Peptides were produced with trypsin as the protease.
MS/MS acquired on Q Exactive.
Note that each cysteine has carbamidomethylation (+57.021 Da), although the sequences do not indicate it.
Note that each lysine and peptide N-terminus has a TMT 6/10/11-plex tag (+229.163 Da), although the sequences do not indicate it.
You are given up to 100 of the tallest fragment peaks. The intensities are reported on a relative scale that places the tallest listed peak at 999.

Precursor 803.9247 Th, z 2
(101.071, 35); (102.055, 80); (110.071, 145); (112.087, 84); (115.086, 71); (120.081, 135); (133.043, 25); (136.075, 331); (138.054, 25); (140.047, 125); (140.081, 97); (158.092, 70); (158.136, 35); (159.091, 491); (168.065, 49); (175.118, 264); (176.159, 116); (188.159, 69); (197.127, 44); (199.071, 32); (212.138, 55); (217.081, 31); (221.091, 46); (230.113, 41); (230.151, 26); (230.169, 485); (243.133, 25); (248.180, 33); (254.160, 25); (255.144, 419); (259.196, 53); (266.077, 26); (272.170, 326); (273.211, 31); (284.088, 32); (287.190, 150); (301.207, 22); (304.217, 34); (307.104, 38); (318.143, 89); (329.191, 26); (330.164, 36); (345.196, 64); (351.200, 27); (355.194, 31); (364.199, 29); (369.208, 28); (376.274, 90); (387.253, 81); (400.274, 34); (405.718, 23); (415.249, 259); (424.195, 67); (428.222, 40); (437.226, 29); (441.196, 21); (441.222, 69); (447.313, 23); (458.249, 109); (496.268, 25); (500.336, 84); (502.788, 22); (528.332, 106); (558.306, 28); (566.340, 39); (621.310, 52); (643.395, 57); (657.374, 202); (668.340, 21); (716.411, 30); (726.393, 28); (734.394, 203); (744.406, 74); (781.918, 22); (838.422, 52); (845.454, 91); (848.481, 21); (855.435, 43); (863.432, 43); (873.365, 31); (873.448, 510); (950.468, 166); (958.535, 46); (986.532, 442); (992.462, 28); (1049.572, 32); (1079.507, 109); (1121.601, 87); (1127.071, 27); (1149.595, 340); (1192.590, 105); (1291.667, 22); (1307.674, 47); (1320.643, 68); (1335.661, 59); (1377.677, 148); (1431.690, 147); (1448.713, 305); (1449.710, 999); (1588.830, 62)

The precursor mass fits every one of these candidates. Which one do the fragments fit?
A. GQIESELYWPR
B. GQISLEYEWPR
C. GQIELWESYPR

A

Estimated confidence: 99%
Assigned peaks: [(101.071, "imm. Q"), (102.055, "imm. E"), (112.087, "imm. R-17"), (136.075, "imm. Y"), (158.092, "y1-17"), (159.091, "imm. W"), (175.118, "y1"), (199.071, "internal ES-18"), (217.081, "internal ES"), (230.169, "cleaved tag"), (243.133, "internal IE"), (254.160, "y2-18"), (255.144, "y2-17"), (259.196, "a1"), (272.170, "y2"), (287.190, "b1"), (330.164, "internal IES"), (387.253, "a2"), (415.249, "b2"), (441.222, "y3-17"), (458.249, "y3"), (500.336, "a3"), (528.332, "b3"), (621.310, "y4"), (657.374, "b4"), (716.411, "a5"), (726.393, "b5-18"), (734.394, "y5"), (744.406, "b5"), (845.454, "a6"), (855.435, "b6-18"), (863.432, "y6"), (873.448, "b6"), (950.468, "y7"), (958.535, "a7"), (986.532, "b7"), (1079.507, "y8"), (1121.601, "a8"), (1149.595, "b8"), (1192.590, "y9"), (1307.674, "a9"), (1320.643, "y10"), (1335.661, "b9")]